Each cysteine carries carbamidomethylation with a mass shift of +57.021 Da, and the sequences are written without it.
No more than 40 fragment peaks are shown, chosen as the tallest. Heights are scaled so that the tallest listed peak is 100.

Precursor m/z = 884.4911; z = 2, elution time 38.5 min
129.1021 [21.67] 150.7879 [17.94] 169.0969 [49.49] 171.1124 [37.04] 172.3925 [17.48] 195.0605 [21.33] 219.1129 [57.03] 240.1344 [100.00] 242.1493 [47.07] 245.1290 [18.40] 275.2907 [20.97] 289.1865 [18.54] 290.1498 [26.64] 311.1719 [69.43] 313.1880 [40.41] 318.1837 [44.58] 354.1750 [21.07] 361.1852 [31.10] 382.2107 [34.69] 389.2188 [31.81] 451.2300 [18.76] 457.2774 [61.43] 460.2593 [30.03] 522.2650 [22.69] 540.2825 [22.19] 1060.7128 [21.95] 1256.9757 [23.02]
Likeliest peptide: FAVAAVAAPAAASAAAPAAAK [probable, 90%]
Calculated monoisotopic mass: 1766.9679 Da; Error: -0.2 ppm; Matched intensity: 56%; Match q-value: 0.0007; Order not shown by the fragments: F1-A2, V6-A16, P17-A18, A19-K21
Fragment matches: y3+ at 289.1865, y5+ at 457.2774, b2+ at 219.1129, b3+ at 318.1837, b4+ at 389.2188, b5+ at 460.2593, y1-H2O+ at 129.1021, int. AAP at 240.1344, int. AVA at 242.1493, int. AAPA at 311.1719, int. AVAA at 313.1880

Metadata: Protease used: trypsin. Dissociation method: HCD.